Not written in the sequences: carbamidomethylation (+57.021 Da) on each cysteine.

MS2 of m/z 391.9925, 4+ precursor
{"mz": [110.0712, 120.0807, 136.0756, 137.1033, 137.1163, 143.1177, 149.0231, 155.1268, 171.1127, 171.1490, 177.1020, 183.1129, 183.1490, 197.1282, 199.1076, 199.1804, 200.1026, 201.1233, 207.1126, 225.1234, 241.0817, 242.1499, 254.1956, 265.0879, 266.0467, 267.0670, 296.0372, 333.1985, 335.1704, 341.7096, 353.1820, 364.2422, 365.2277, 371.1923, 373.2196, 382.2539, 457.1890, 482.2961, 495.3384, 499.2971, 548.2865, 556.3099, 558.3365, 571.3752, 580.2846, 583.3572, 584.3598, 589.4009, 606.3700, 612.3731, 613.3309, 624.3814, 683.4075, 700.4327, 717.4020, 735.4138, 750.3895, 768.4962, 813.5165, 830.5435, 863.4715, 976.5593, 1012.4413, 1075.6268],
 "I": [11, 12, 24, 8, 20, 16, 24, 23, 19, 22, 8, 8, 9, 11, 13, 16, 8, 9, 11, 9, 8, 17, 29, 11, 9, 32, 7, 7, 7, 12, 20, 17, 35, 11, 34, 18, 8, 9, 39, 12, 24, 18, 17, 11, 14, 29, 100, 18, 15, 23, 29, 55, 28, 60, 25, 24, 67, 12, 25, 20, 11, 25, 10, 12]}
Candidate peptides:
1) K[Label:13C(6)15N(2)]K[Label:13C(6)15N(2)]VEAQLQELQVK[Label:13C(6)15N(2)], probability 99%
Modified residues: a heavy SILAC label on K1, a heavy SILAC label on K2 and a heavy SILAC label on K13; Formula: C50[13C]18H121N13[15N]6O21; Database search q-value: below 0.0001; Protein: Myosin-9 (MYH9, P35579); Species: Homo sapiens; Measured neutral mass: 1563.941 Da; Residues whose order the peaks leave open: V3-Q6
Ion assignments:
137.1163 → b2^2
155.1268 → y1
254.1956 → y2
353.1820 → internal-LQE-H2O
364.2422 → y3-H2O
365.2277 → y3-NH3
371.1923 → internal-LQE
382.2539 → y3
495.3384 → y4
606.3700 → y5-H2O
624.3814 → y5
683.4075 → b6-NH3
700.4327 → b6
735.4138 → y6-NH3
813.5165 → b7
976.5593 → y8-NH3

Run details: The sample was sourced from Homo sapiens. Experimental condition: strain: Jurkat T cells with heavy-labelled Raji B cells; material: PD-1-OST affinity-purified complexes from cell lysate; extract: Strep-Tactin affinity purification. The digesting enzyme was trypsin. Instrument: Orbitrap Fusion Lumos. Multiply charged fragments may be listed at their singly charged m/z, since the data were charge-deconvoluted.